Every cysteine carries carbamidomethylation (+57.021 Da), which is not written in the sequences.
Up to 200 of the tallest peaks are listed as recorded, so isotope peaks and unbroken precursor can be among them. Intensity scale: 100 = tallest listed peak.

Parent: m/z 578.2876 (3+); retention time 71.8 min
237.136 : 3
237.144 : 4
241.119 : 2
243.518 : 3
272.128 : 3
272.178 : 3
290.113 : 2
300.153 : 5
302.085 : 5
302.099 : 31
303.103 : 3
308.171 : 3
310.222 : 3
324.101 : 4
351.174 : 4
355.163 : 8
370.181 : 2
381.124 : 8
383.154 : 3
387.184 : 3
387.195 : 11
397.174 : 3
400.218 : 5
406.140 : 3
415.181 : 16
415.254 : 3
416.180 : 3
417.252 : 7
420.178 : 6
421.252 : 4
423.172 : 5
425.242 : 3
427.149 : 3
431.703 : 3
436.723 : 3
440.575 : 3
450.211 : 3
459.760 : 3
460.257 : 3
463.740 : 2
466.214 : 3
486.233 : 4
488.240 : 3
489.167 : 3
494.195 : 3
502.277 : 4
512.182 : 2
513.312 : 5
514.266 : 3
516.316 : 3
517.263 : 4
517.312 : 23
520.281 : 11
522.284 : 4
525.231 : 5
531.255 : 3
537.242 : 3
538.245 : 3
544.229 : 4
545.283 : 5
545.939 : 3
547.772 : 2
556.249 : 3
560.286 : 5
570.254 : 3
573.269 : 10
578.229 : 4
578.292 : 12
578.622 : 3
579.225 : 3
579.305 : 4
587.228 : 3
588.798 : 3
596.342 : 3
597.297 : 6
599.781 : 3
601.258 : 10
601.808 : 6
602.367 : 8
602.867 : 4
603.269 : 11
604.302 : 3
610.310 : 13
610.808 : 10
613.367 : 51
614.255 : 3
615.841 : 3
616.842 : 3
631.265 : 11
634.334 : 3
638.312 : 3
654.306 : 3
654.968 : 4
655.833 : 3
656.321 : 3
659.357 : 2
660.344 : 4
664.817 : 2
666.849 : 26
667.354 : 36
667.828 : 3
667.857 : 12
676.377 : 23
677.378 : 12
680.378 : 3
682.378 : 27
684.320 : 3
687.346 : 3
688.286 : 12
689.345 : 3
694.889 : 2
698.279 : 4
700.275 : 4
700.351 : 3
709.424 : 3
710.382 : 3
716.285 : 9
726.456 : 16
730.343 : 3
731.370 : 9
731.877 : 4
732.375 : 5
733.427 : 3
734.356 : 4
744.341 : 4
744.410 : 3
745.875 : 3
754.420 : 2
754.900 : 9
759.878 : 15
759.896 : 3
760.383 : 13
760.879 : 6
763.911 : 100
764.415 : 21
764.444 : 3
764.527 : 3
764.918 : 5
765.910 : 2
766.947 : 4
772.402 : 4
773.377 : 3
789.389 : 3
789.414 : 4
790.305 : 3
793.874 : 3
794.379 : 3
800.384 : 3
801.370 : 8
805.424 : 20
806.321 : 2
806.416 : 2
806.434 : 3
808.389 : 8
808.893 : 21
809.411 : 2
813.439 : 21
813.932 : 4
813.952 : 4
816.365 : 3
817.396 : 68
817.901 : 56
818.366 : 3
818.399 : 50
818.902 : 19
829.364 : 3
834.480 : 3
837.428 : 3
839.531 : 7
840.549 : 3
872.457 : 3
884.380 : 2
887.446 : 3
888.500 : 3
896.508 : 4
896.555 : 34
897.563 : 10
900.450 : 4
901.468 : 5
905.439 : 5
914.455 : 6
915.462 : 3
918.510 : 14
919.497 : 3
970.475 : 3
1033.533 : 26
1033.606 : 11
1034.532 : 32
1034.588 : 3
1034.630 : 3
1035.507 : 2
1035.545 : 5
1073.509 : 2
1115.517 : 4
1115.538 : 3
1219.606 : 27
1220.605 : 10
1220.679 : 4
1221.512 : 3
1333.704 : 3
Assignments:
ion	m/z
b(3)	272.13
internal GEL	300.15
internal N[Deamidated]GE	302.10
internal N[Deamidated]GE iso1	303.10
b(4)-H2O	383.15
internal N[Deamidated]GEL	415.18
y(7)++	459.76
internal GELW	486.23
y(8)++	517.26
y(4)	520.28
parent+++	578.29
parent+++ iso1	578.62
y(9)++	610.31
y(9)++ iso1	610.81
b(11)++	655.83
y(5)-NH3	659.36
y(10)++	666.85
y(10)++ iso1	667.35
y(10)++ iso2	667.86
y(5)	676.38
y(5) iso1	677.38
y(11)++	731.37
y(11)++ iso1	731.88
y(11)++ iso2	732.38
y(12)++	759.88
y(12)++ iso1	760.38
y(12)++ iso2	760.88
b(13)++	793.87
b(13)++ iso1	794.38
y(6)	805.42
y(6) iso1	806.43
y(13)-H2O++	808.39
y(13)-NH3++	808.89
y(13)++	817.40
y(13)++ iso1	817.90
y(13)++ iso2	818.40
y(13)++ iso3	818.90
y(7)-NH3	901.47
y(7)	918.51
y(8)	1033.53
y(8) iso1	1034.53
y(9)	1219.61
y(9) iso1	1220.61
Best match: VN[Deamidated]GELWDLERPFEK [confident]
PTMs: deamidation on N2
Molecular formula: C79H117N19O25
Calculated monoisotopic mass: 1731.8468 Da
Precursor error: -3.4 ppm
Cleavages seen: 12 of 13
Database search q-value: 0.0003
Observed mass: 1731.841 Da
Residues the ladder does not order: F12-E13

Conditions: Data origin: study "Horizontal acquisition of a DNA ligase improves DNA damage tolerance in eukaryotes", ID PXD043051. Sample from Adineta vaga. Peptides were produced with trypsin as the protease. Instrument used: timsTOF Pro.